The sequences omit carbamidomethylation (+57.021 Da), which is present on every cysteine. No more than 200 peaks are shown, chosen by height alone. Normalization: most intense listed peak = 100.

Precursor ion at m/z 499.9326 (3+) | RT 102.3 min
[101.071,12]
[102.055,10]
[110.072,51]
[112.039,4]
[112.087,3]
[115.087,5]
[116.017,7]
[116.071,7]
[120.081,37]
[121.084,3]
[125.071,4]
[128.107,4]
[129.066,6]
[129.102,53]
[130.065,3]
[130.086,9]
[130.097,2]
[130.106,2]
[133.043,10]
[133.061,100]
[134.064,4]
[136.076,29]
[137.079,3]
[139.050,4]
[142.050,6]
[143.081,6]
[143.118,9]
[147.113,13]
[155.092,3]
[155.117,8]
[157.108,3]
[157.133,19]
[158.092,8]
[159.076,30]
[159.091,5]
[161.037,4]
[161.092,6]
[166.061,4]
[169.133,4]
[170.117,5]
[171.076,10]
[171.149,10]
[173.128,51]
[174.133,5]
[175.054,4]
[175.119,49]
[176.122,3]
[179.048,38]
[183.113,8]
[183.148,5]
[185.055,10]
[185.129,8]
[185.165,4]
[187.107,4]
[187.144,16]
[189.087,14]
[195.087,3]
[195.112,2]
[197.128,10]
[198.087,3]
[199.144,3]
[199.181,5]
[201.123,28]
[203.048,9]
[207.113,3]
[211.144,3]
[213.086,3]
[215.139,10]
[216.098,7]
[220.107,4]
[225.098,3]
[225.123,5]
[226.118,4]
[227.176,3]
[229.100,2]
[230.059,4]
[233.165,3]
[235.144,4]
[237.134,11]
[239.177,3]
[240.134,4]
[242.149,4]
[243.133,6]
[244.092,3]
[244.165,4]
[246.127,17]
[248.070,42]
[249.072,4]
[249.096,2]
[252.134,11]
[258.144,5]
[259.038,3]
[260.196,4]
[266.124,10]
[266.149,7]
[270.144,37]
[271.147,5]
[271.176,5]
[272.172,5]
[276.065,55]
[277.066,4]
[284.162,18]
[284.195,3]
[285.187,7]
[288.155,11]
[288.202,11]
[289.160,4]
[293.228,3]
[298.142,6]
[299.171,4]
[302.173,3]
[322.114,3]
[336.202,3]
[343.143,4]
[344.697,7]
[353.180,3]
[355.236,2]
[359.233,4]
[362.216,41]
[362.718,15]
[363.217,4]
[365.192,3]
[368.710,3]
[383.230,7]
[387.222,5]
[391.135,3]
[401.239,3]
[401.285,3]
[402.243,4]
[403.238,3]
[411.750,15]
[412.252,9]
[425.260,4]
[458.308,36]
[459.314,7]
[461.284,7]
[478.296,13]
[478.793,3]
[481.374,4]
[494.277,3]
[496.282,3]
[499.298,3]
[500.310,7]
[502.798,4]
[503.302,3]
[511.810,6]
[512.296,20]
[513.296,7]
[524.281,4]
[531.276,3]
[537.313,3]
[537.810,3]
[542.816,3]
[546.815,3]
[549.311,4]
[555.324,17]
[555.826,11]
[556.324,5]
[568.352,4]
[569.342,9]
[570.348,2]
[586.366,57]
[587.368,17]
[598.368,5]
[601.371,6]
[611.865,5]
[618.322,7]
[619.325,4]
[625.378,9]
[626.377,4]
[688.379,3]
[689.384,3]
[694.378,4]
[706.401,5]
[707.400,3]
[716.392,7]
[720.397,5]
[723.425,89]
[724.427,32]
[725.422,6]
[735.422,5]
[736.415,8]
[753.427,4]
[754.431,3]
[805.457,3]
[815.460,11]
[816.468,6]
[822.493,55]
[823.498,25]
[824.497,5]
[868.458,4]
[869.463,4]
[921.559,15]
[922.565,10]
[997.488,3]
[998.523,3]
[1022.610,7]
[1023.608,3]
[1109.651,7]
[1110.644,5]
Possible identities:
* N[Deamidated]CISTVVHQGLIR, very high
Modified residues: deamidation on N1; Molecular formula: C63H108N20O20S; Calculated mass: 1496.7769 Da; Precursor mass error: -0.7 ppm; Explained intensity: 45%; Cleavages seen: 11 of 12; Protein: DNA-dependent protein kinase catalytic subunit (PRKDC, P78527); Position in protein: 477-489; Protein's organism: Homo sapiens; Order not shown by the fragments: N1-C2
Ions assigned: 723.425 is y6, 586.366 is y5, 276.065 is b2, 822.493 is y7, 110.072 is imm(H), 175.119 is y1, 248.070 is a2, 362.216 is y6^2, 270.144 is int(STV-18), 458.308 is y4, 724.427 is y6 13C, 823.498 is y7 13C, 284.162 is int(IST-18), 555.324 is y10^2, 587.368 is y5 13C, 921.559 is y8, 362.718 is y6^2 13C, 411.750 is y7^2, 101.071 is imm(Q), 288.155 is int(STV), 288.202 is y2, 555.826 is y10^2 13C, 922.565 is y8 13C, 133.043 is imm(C(cam)), 412.252 is int(QGLI), 569.342 is y5-17, 158.092 is y1-17, 1109.651 is y10, 1022.610 is y9, 459.314 is y4 13C, 461.284 is y8^2, 511.810 is y9^2, 611.865 is y11^2, 706.401 is y6-17, 824.497 is y7 13C2, 271.176 is y2-17, 387.222 is int(STVV), 271.147 is int(STV-18) 13C, 556.324 is y10^2 13C2, 249.072 is a2 13C, 502.798 is y9-18^2, 277.066 is b2 13C, 363.217 is y6^2 13C2, 289.160 is int(STV) 13C, 299.171 is int(QGL), 112.087 is imm(R-17), 365.192 is int(VHQ), 401.285 is y3, 259.038 is b2-17, 503.302 is y9-18^2 13C, 336.202 is int(VVH), 707.400 is y6-17 13C, 1023.608 is y9 13C, 401.239 is int(ISTV), 176.122 is y1 13C, 284.195 is int(GLI), 546.815 is y10-17^2, 302.173 is int(IST), 403.238 is y7-17^2, 157.108 is y1-18, 570.348 is y5-17 13C

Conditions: The sample comes from Homo sapiens. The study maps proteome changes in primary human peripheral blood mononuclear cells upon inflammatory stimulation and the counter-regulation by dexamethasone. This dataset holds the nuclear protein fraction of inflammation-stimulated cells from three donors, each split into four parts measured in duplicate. Protease used: trypsin. Fragmentation by HCD.